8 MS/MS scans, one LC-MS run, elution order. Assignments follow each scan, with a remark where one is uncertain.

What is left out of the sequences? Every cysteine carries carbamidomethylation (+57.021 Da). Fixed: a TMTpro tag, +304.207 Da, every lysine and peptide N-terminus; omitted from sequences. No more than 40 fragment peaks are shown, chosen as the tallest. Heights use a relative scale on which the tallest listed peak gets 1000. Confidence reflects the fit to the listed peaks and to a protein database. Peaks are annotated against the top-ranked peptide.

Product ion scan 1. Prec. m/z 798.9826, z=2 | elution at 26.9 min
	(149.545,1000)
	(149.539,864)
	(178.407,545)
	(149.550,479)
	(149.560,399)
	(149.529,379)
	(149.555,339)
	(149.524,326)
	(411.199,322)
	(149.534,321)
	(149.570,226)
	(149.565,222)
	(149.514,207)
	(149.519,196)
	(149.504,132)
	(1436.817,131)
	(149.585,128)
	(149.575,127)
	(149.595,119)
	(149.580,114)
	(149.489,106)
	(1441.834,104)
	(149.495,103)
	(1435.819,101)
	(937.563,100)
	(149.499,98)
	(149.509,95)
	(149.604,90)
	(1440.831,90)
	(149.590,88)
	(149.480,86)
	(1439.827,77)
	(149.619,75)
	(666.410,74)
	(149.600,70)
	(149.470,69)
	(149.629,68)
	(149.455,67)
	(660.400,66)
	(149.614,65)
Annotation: 937.563 is y7 | 666.410 is y4 | 660.400 is b3
Suggested sequence: NQLGTLAGSK
Confidence: long shot

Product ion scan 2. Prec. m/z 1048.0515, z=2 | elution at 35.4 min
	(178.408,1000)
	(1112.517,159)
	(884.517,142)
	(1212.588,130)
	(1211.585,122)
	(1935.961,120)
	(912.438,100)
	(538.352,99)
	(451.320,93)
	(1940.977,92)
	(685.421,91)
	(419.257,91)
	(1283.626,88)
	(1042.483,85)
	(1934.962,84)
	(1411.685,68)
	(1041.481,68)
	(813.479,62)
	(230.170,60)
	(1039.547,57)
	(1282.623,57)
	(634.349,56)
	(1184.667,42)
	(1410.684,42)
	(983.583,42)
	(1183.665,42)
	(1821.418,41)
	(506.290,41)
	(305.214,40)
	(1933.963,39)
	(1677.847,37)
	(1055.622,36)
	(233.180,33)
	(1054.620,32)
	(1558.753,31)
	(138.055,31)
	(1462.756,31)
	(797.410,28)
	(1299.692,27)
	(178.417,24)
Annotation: 1112.517 is b7 | 884.517 is y5 | 1212.588 is b8 iso1 | 1211.585 is b8 | 912.438 is b5 | 538.352 is y2 | 451.320 is y1 | 685.421 is y3 | 419.257 is b1 | 1283.626 is b9 iso1 | 1042.483 is b6 iso1 | 1411.685 is b10 iso1 | 1041.481 is b6 | 813.479 is y4 | 1039.547 is precursor-NH3++ | 1282.623 is b9 | 634.349 is b3 | 1184.667 is y8 iso1 | 1410.684 is b10 | 983.583 is y6 | 1183.665 is y8 | 506.290 is b2 | 305.214 is intact tag | 1055.622 is y7 iso1 | 1054.620 is y7 | 797.410 is b4
Suggested sequence: NSQYDEAVAQFSK
Confidence: near certain
Modifications: only the fixed ones | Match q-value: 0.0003

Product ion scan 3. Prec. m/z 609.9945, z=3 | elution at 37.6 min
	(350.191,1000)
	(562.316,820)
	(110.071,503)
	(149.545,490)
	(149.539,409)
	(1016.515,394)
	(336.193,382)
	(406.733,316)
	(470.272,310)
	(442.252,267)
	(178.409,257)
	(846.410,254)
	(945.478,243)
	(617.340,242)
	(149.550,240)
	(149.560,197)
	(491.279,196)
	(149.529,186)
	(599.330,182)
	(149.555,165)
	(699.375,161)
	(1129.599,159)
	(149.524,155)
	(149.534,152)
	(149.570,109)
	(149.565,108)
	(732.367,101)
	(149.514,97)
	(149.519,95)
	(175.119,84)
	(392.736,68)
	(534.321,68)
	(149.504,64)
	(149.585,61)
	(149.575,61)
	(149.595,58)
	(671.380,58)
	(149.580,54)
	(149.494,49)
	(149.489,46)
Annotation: 350.191 is b4++ | 562.316 is b3 | 110.071 is Imm-H | 1016.515 is y9 | 406.733 is b5++ | 470.272 is y4 | 442.252 is b6++ | 846.410 is y7 | 945.478 is y8 | 617.340 is y5 | 491.279 is b2 | 599.330 is y5-H2O | 699.375 is b4 | 1129.599 is y10 | 732.367 is y6 | 175.119 is y1 | 534.321 is a3 | 671.380 is a4
Suggested sequence: GEAHLAVNDFE[Dehydrated]LAR
Confidence: very likely
Modifications: dehydration on E11 | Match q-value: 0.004

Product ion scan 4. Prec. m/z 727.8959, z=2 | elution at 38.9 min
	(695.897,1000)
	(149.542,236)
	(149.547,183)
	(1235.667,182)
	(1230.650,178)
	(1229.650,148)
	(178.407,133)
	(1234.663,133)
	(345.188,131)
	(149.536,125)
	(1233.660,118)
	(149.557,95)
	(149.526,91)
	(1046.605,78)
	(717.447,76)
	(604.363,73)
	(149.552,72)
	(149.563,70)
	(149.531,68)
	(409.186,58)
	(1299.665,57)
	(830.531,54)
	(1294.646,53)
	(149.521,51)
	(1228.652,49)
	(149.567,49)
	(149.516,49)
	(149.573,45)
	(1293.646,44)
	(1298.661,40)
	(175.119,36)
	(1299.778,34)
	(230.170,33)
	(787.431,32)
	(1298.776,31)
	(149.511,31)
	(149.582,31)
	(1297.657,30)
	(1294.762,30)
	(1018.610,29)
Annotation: 695.897 is precursor-CH4SO++ | 345.188 is y3-CH4SO | 1046.605 is b7 | 717.447 is b4 | 604.363 is b3 | 409.186 is y3 | 830.531 is b5 | 175.119 is y1 | 787.431 is y7-CH4SO | 1018.610 is a7
Suggested sequence: GIEILTDM[Oxidation]SR
Confidence: likely

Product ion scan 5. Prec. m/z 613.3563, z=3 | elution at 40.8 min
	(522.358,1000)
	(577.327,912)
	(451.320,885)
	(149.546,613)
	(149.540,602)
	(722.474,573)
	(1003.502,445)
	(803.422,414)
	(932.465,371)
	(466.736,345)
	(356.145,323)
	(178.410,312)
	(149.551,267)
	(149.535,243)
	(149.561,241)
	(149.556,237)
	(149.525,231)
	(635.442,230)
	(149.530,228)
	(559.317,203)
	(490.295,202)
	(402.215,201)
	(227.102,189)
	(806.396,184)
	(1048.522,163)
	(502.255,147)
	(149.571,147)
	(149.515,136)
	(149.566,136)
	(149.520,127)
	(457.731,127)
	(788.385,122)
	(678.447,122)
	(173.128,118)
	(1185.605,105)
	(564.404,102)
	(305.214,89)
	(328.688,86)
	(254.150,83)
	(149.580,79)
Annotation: 522.358 is y2 | 577.327 is b3 | 451.320 is y1 | 722.474 is y4 | 1003.502 is b7 | 803.422 is b5 | 932.465 is b6 | 356.145 is internal PEE | 635.442 is y3 | 559.317 is b3-H2O | 490.295 is b2 | 227.102 is internal PE | 1185.605 is b9-H2O | 305.214 is intact tag
Suggested sequence: ANSPEEAISLAK
Confidence: near certain
Modifications: only the fixed ones | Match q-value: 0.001

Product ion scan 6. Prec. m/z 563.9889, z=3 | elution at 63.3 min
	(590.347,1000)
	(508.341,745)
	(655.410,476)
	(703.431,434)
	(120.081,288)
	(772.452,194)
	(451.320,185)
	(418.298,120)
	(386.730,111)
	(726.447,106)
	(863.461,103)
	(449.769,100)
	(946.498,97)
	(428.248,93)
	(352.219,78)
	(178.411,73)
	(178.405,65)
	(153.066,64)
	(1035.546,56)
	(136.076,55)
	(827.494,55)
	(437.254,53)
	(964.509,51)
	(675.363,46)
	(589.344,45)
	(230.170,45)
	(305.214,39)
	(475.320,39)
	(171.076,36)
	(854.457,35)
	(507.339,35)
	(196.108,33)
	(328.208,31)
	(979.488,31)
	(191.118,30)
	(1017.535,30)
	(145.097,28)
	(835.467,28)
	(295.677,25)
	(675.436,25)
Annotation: 590.347 is b3 | 508.341 is y2 | 655.410 is y3 | 703.431 is b4 | 120.081 is Imm-F | 451.320 is y1 | 418.298 is b1 | 726.447 is y4 | 863.461 is b5 | 946.498 is b6-H2O | 1035.546 is b7 | 827.494 is y5 | 964.509 is b6 | 305.214 is intact tag | 475.320 is b2 | 328.208 is y3++ | 1017.535 is b7-H2O | 835.467 is a5 | 675.436 is a4
Suggested sequence: IGDLCTAFGK
Confidence: near certain
Modifications: only the fixed ones | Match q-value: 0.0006

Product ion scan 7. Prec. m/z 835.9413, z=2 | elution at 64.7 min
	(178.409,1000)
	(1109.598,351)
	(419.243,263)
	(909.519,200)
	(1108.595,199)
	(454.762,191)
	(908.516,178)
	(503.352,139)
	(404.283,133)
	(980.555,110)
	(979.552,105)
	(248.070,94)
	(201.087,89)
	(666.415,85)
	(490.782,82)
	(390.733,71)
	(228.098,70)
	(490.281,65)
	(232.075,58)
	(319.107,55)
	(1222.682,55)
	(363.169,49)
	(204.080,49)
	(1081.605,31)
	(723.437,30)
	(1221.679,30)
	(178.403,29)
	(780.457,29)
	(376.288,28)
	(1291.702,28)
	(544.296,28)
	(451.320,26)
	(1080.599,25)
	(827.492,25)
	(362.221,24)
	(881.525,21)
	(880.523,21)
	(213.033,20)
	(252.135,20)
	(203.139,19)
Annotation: 909.519 is b7 iso1 | 1108.595 is b9 | 908.516 is b7 | 503.352 is b2 | 404.283 is b1 | 980.555 is b8 iso1 | 979.552 is b8 | 666.415 is b3 | 319.107 is internal SCA | 363.169 is y3 | 1081.605 is a9 iso1 | 723.437 is b4 | 1221.679 is b10 | 780.457 is b5 | 376.288 is a1 | 1080.599 is a9 | 881.525 is a7 iso1 | 880.523 is a7 | 203.139 is y2
Suggested sequence: VVYGGGAAEISCAL
Confidence: near certain
Modifications: only the fixed ones | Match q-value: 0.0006

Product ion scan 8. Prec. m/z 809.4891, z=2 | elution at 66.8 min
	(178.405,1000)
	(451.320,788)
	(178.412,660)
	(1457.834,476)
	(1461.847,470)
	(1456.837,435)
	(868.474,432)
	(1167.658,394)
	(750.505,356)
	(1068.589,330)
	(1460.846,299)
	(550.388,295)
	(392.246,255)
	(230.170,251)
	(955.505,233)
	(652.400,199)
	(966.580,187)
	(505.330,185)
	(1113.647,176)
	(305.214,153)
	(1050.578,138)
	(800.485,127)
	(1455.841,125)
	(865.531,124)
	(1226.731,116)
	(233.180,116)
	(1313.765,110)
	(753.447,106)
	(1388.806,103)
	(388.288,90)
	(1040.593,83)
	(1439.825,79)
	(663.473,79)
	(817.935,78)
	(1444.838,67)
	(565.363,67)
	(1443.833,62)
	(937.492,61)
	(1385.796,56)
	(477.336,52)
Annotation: 451.320 is y1 | 868.474 is b5 | 1167.658 is b8 | 750.505 is y4 | 1068.589 is b7 | 550.388 is y2 | 392.246 is b1 | 955.505 is b6 | 652.400 is b3 | 966.580 is y6 | 505.330 is b2 | 1113.647 is y7 | 305.214 is intact tag | 1050.578 is b7-H2O | 800.485 is precursor-H2O++ | 865.531 is y5 | 1226.731 is y8 | 753.447 is b4 | 1040.593 is a7 | 663.473 is y3 | 937.492 is b6-H2O | 477.336 is a2
Suggested sequence: SLFTDSLVK
Confidence: near certain
Modifications: only the fixed ones | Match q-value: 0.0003

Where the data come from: The sample analysed here came from Homo sapiens. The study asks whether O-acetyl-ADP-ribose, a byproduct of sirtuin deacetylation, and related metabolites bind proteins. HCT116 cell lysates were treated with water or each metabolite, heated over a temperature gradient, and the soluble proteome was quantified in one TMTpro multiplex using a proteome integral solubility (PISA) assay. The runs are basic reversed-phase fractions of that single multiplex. The sample: strain: HCT116; material: cell lysate; extract: soluble fraction after 48-58 °C heat gradient; multiplexed treatments: water control, O-acetyl-ADP-ribose, ADP-ribose, nicotinamide, NAD, AMP (1 mM each). Enzyme used for proteolysis: trypsin. These are HCD spectra acquired on Orbitrap Fusion Lumos.